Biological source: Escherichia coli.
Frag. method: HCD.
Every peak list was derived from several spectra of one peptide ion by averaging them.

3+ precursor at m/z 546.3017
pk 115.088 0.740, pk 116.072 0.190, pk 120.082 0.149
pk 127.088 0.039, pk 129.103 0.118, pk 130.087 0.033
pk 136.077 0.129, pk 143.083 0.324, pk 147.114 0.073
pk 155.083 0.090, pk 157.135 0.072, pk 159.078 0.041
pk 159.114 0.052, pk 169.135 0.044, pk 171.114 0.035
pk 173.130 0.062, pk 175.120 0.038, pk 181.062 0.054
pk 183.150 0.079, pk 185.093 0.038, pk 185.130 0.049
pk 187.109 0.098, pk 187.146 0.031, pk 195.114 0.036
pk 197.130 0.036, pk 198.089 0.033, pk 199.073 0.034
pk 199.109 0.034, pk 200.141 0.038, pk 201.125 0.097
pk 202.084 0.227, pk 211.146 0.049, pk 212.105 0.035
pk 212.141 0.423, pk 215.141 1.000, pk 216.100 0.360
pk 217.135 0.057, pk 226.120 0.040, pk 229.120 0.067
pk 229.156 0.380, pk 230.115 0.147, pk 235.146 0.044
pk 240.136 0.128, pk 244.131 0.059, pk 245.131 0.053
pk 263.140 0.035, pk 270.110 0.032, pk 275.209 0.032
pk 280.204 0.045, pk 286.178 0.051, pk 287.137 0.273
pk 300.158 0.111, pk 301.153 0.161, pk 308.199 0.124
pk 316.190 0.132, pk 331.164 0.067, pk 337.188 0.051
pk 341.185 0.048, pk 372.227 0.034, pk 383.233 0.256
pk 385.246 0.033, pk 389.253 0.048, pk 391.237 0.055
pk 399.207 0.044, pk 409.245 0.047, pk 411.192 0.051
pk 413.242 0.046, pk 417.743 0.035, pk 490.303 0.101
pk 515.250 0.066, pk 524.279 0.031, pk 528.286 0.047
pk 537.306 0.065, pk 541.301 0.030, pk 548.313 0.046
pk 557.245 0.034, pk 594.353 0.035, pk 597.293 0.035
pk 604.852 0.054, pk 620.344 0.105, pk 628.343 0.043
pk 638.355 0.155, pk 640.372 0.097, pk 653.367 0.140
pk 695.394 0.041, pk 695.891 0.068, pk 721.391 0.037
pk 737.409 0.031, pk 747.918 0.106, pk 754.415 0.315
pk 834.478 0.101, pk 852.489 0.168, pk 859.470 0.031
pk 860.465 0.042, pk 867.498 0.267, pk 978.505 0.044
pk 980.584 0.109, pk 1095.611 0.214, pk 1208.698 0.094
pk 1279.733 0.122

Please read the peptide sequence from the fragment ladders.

With m/z 546.3017 and charge 3+, the precursor has a neutral mass of 1635.883 Da.

y-ion ladder, read starting at the C-terminus, from H2O plus a proton (19.018):
y1 147.114: +128.096 = K
y2 275.209: +128.095 = K
y3 389.253: +114.044 = N
y4 490.303: +101.050 = T
y5 653.367: +163.064 = Y
y6 754.415: +101.048 = T
y7 867.498: +113.083 = L/I
y8 980.584: +113.086 = L/I
y9 1095.611: +115.027 = D
y10 1208.698: +113.087 = L/I
y11 1279.733: +71.035 = A
Delta (MH+ - last y): 357.16 = an unassigned stretch

b series, reading in from the N-terminus, initial value a proton (1.007):
b ion 143.083: +142.076 = perhaps A + A
b ion 230.115: +87.032 = S

Joining the ladders at b 230.115 and y 1279.733: 128.05 = Q

Combined: {142.076}SQALDLLTYTNKK. These steps give only the mass of each gap. Leu and Ile weigh the same, so both are written L.

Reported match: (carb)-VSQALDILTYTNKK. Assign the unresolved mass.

- (carb)-V: calculated 142.074, observed 142.076
Its calculated mass is 1635.883 Da, and the precursor gives 1635.883.

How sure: 0.99
Fragment matches: 115.088 [a1], 129.103 [y1-H2O], 130.087 [y1-NH3], 136.077 [immonium Y], 143.083 [b1], 147.114 [y1], 212.105 [b2-H2O], 230.115 [b2], 275.209 [y2], 287.137 [int(SQA)], 300.158 [int(ALD)], 372.227 [y3-NH3], 389.253 [y3], 413.242 [int(ALDI)], 490.303 [y4], 548.313 [y9(2+)], 604.852 [y10(2+)], 640.372 [y11(2+)], 653.367 [y5], 695.394 [y12-H2O(2+)], 695.891 [y12-NH3(2+)], 747.918 [y13(2+)], 754.415 [y6], 867.498 [y7], 980.584 [y8], 1095.611 [y9], 1208.698 [y10], 1279.733 [y11]